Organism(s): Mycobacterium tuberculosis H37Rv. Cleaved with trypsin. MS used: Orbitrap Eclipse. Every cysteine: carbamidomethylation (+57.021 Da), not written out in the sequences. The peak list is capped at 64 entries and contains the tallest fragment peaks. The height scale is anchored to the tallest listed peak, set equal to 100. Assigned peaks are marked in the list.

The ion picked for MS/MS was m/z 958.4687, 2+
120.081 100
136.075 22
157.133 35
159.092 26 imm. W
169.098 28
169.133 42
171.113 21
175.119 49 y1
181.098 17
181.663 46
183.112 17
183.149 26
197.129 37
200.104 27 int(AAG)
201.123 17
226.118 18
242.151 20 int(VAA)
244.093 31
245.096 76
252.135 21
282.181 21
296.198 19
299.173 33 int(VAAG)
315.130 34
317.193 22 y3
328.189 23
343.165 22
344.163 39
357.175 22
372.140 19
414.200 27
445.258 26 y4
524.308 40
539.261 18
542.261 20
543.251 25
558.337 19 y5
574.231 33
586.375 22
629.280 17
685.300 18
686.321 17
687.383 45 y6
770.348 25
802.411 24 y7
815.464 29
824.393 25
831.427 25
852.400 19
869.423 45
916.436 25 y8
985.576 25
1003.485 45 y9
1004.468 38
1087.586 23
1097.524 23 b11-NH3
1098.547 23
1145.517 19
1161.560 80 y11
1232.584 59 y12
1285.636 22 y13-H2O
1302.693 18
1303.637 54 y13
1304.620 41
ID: VWPMVAAGTSNDEIQAAR
Confidence in the match: firm, 99%
Modifications: none
Backbone bonds with an ion: 11 of 17
Protein's organism: Mycobacterium tuberculosis
Cleavage: one end was not made by the enzyme
Order not shown by the fragments: V1-V5, G8-T9